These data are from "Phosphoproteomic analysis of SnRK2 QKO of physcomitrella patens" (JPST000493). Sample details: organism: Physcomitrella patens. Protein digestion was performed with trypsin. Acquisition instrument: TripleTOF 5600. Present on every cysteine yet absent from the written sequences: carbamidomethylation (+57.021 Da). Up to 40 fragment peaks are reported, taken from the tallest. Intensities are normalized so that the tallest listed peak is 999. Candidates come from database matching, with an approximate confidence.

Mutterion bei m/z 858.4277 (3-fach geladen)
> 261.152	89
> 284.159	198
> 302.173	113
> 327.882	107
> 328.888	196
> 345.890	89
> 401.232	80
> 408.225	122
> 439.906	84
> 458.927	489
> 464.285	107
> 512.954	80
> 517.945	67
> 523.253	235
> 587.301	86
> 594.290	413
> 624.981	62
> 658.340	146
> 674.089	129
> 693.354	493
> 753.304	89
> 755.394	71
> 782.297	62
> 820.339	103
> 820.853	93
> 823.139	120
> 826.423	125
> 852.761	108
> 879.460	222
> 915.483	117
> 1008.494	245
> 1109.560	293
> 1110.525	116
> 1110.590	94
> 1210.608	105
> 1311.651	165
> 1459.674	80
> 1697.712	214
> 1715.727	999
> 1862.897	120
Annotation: 261.152 (y2), 408.225 (y3), 523.253 (y4), 594.290 (y5), 693.354 (y6), 879.460 (y8), 1008.494 (y9), 1109.560 (y10), 1210.608 (y11), 1311.651 (y12), 302.173 (b3), 401.232 (b4), 587.301 (b6), 658.340 (b7), 915.483 (b10), 284.159 (b3-H2O), 826.423 (b9-H2O), 1862.897 (b19-H2O), 852.761 (precursor-NH3 3+)
Call: TSLVDAASVASLM(ox)TTTESVVADFNK [secure]
PTMs: oxidation on M13
Theoretical neutral mass: 2572.2578 Da
Mass error: +1.3 ppm
Explained intensity: 50%
Stretches of unproven order: T1-L3, D5-A6, S8-A10, S11-M13, S18-V19, N24-K25